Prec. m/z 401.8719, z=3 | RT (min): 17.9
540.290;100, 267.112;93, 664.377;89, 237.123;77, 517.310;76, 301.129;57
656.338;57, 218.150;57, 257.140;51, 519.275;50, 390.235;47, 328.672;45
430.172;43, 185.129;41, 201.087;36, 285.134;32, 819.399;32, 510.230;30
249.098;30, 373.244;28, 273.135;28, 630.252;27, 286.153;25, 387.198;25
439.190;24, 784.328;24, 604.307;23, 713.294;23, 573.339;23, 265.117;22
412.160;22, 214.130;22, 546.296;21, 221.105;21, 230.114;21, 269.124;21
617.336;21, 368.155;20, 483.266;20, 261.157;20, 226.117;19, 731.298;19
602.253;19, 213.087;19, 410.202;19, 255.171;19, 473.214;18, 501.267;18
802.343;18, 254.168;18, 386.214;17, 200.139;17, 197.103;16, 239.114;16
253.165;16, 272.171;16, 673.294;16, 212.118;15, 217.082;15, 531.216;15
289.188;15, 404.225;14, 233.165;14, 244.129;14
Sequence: AIAEYHETAAK - very high
Modified residues: none; Elemental formula: C53H82N14O18; Calculated monoisotopic mass: 1202.5932 Da; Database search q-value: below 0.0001; From protein: Saccharopine dehydrogenase NADP binding domain-containing protein (LMXM_28_0380, E9AZJ9); Taxon: Leishmania mexicana; Measured neutral mass: 1202.594 Da
Assignments:
- y2, 218.150
- y3, 289.188
- y4, 390.235
- y5, 519.275
- y6, 656.338
- y6 2+, 328.672
- y7, 819.399
- y7 2+, 410.202
- b2, 185.129
- y2-H2O, 200.139
- y5-H2O, 501.267

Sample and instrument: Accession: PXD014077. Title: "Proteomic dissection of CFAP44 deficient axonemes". Sample from Leishmania mexicana MHOM/GT/2001/U1103. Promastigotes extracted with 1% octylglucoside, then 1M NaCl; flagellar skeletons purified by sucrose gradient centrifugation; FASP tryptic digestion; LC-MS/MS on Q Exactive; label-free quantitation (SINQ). The sample: strain: MHOM/GT/2001/U1103 Cas9 T7; material: flagellar skeletons (axonemes) of promastigotes; genotype: parental (Cas9 T7); extract: detergent- and salt-insoluble flagellar skeleton fraction. Protease: trypsin. Tandem mass spectra were obtained on Q Exactive by means of HCD fragmentation.